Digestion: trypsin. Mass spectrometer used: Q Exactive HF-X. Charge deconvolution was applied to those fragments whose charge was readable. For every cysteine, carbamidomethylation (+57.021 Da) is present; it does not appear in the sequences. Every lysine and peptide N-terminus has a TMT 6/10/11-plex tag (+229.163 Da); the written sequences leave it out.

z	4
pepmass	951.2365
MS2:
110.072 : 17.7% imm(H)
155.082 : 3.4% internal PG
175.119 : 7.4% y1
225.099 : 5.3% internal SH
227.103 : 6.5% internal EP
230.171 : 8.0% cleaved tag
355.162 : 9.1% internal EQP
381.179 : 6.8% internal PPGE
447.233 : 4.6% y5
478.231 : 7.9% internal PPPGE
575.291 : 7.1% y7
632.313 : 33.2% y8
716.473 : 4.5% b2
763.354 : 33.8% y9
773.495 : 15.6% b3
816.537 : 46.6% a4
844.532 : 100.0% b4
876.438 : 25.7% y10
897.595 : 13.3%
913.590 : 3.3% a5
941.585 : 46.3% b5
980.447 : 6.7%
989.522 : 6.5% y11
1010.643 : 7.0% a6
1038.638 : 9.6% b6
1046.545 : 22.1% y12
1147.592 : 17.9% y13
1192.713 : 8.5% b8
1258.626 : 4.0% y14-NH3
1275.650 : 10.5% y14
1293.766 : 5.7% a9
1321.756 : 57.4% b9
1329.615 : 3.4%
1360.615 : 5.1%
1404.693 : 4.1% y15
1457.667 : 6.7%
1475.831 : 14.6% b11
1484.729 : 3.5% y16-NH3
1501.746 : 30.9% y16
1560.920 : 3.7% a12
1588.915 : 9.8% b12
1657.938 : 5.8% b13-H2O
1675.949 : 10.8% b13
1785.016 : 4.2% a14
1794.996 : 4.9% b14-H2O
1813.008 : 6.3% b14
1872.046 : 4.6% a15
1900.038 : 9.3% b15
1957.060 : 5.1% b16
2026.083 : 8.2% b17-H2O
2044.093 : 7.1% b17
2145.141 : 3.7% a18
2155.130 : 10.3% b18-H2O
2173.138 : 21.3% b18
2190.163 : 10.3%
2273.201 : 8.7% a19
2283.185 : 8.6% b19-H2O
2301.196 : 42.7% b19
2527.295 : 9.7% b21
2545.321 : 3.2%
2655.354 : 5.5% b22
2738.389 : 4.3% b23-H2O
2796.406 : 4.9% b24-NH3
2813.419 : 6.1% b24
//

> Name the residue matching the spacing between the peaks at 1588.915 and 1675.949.
The residue matching the gap of 87.034 is serine (S), residue mass 87.032.

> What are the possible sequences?
  EKGAPPPGEPGLSHSGSEQPEQTGLLMGGASGGAR [0.90]
  KEGAPPPGEPGLSHSGSEQPEQTGLLMGGASGGAR [0.10]
The peaks leave doubt about the order of one residue pair.

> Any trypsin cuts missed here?
The sequence shows 1: after K2.